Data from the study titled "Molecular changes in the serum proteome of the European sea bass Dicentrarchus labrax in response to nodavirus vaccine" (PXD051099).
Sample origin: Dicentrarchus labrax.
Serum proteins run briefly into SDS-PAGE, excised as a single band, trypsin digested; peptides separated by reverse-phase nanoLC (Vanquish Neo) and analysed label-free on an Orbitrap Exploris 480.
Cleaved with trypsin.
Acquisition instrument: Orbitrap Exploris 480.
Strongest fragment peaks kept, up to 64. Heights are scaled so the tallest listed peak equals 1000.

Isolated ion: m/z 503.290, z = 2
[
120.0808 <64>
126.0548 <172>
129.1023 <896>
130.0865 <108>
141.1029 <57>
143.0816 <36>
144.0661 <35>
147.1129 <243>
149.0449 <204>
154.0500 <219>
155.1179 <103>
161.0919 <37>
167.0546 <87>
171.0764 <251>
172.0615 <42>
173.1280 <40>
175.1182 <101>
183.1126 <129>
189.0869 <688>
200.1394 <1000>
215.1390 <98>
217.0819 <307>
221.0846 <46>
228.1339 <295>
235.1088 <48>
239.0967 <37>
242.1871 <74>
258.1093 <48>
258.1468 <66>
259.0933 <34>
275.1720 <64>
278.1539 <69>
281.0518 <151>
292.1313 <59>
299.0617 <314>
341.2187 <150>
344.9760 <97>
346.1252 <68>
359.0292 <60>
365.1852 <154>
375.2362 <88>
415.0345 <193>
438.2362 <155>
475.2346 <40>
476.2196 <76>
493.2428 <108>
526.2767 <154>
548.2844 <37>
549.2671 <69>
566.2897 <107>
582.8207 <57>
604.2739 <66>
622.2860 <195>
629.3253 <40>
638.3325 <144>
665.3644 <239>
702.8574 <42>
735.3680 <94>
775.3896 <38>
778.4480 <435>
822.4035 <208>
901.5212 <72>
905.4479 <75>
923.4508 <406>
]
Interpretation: NIIVQYQK [0.99]
PTMs: none | Matched intensity: 39% | From protein: Vitellogenin domain-containing protein (apobb.1, A0A8C4GX89) | Residues whose order the peaks leave open: N1-I2
Explained peaks: {"y1-H2O": 129.1023, "y1-NH3": 130.0865, "y1": 147.1129, "a2": 200.1394, "b2": 228.1339, "y2-NH3": 258.1468, "y2": 275.1720, "b3": 341.2187, "y3": 438.2362, "y4-H2O": 548.2844, "y4-NH3": 549.2671, "y4": 566.2897, "y5": 665.3644, "y6": 778.4480}
Probably co-isolated: SEELKTSLEQSMK [z=3] - b2 217.0819, y2 278.1539, b3 346.1252, y3 365.1852, y4 493.2428, y5 622.2860, y6 735.3680, b7 775.3896, y7 822.4035, y8 923.4508